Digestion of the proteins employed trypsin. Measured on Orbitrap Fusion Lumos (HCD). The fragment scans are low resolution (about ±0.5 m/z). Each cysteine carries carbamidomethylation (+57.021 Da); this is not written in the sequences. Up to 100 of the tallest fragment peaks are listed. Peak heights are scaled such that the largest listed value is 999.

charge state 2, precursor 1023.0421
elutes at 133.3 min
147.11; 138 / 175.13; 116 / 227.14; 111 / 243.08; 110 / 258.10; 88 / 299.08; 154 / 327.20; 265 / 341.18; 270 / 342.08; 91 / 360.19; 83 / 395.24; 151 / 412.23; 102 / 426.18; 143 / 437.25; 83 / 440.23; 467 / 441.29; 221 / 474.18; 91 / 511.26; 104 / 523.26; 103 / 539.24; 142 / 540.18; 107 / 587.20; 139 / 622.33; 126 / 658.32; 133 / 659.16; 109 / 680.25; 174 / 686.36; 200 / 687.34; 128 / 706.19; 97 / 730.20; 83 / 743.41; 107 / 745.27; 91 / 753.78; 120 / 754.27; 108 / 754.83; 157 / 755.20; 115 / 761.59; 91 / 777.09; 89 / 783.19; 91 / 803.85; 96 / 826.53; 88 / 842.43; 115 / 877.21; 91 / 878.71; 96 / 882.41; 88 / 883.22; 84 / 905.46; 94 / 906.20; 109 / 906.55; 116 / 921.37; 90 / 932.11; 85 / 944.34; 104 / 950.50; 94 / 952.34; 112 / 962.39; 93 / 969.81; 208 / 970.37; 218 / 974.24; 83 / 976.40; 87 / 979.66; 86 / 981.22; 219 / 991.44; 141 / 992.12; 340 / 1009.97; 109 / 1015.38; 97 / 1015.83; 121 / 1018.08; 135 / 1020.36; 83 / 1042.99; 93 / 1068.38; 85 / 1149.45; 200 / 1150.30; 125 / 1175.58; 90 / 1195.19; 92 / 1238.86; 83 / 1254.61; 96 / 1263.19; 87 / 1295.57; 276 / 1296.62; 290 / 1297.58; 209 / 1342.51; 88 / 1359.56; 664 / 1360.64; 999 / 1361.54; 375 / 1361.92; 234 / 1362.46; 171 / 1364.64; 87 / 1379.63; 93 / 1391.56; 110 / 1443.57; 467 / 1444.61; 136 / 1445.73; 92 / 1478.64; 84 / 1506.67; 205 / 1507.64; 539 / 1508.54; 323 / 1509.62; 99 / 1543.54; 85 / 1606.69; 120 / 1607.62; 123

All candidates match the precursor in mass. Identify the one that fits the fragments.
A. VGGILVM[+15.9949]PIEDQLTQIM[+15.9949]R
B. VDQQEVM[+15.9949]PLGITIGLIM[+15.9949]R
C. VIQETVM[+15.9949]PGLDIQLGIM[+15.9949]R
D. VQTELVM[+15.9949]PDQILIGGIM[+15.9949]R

A, namely VGGILVM[+15.9949]PIEDQLTQIM[+15.9949]R.

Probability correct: 99%
Fragment annotation:
175.13: y1
299.08: a4
327.20: b4
412.23: a5
440.23: b5
511.26: a6
539.24: b6
658.32: a7
680.25: y11(2+)
686.36: b7
753.78: y12(2+)
905.46: y7
1020.36: y8
1149.45: y9
1150.30: y9+i
1359.56: y11
1364.64: b13-NH3
1506.67: y12